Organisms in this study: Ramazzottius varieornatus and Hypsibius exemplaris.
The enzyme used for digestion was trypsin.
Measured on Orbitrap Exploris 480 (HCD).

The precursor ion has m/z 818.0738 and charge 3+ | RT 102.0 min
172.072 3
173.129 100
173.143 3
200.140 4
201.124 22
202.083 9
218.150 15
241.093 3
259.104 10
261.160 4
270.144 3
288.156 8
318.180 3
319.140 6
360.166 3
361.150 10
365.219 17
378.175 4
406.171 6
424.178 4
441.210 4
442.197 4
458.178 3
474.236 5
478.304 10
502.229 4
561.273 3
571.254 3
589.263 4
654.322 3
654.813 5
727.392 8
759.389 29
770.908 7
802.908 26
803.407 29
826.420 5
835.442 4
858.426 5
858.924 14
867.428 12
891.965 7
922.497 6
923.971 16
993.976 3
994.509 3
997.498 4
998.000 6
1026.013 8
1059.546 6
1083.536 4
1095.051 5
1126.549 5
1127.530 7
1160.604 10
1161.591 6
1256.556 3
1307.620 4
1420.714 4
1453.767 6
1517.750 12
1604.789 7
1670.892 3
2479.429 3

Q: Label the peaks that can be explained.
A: 218.150 [y2+]; 365.219 [y3+]; 478.304 [y4+]; 922.497 [y8+]; 1059.546 [y9+]; 1160.604 [y10+]; 1307.620 [y11+]; 654.322 [y11++]; 1420.714 [y12+]; 1517.750 [y13+]; 759.389 [y13++]; 1604.789 [y14+]; 802.908 [y14++]; 867.428 [y15++]; 923.971 [y16++]; 997.498 [y17++]; 1026.013 [y18++]; 1126.549 [y20++]; 201.124 [b2+]; 288.156 [b3+]; 200.140 [y2-H2O+]; 1453.767 [y13-CH4SO+]; 727.392 [y13-CH4SO++]; 770.908 [y14-CH4SO++]; 858.426 [y15-H2O++]; 858.924 [y15-NH3++]; 891.965 [y16-CH4SO++]; 270.144 [b3-H2O+]; 441.210 [b5-H2O+]; 442.197 [b5-NH3+]; 589.263 [b6-NH3+]; 173.129 [a2+]; 172.072 [int NG]; 202.083 [int SN]; 241.093 [int SNG-H2O]; 259.104 [int SNG]; 261.160 [int FL]; 318.180 [int GFL]; 319.140 [int NGF]; 406.171 [int SNGF]; 803.407 [y14++ 13C]; 998.000 [y17++ 13C]

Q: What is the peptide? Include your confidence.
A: SISNGFLESPLM(ox)THDESILFAK
Estimated probability: 99%
Runners-up: none